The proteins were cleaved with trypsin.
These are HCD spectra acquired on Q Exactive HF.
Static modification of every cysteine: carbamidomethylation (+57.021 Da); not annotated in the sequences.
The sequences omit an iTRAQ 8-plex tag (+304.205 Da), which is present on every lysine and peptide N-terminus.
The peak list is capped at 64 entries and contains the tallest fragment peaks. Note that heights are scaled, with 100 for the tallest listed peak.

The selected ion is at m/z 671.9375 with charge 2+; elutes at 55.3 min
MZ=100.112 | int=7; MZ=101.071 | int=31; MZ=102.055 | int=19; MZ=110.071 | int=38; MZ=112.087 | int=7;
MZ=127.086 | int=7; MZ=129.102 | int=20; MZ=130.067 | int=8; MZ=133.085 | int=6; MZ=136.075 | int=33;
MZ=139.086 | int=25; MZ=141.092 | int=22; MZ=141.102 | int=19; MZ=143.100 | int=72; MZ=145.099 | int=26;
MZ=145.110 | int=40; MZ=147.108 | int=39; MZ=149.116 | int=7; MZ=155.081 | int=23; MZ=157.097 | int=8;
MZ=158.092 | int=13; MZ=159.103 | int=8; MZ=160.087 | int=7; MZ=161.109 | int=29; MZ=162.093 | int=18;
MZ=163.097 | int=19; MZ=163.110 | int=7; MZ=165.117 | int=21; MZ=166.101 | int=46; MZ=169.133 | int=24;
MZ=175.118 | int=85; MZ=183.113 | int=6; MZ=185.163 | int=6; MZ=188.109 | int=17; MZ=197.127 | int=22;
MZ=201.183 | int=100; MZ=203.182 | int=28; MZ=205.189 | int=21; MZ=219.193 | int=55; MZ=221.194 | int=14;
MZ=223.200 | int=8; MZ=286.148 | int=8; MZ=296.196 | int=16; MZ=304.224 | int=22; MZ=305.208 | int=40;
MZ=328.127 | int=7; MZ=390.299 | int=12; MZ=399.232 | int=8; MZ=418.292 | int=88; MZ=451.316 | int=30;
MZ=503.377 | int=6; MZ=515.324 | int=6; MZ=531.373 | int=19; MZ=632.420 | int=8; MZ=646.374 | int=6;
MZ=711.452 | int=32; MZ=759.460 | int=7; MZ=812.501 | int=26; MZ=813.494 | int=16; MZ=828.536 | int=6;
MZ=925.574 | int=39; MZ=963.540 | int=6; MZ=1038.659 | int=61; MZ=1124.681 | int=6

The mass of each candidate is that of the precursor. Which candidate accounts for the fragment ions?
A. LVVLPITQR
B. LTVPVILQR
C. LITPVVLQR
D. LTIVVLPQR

Answer: C
Matched b and y ions: 3 for A, 3 for B, 9 for C and 5 for D.

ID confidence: 99%
Identified fragments: 101.071 Q immonium | 112.087 R-NH3 immonium | 158.092 y1-NH3+ | 175.118 y1+ | 286.148 y2-NH3+ | 296.196 PVV internal | 305.208 whole tag | 390.299 a1+ | 399.232 y3-NH3+ | 418.292 b1+ | 503.377 a2+ | 515.324 y4+ | 531.373 b2+ | 632.420 b3+ | 711.452 y6+ | 812.501 y7+ | 828.536 b5+ | 925.574 y8+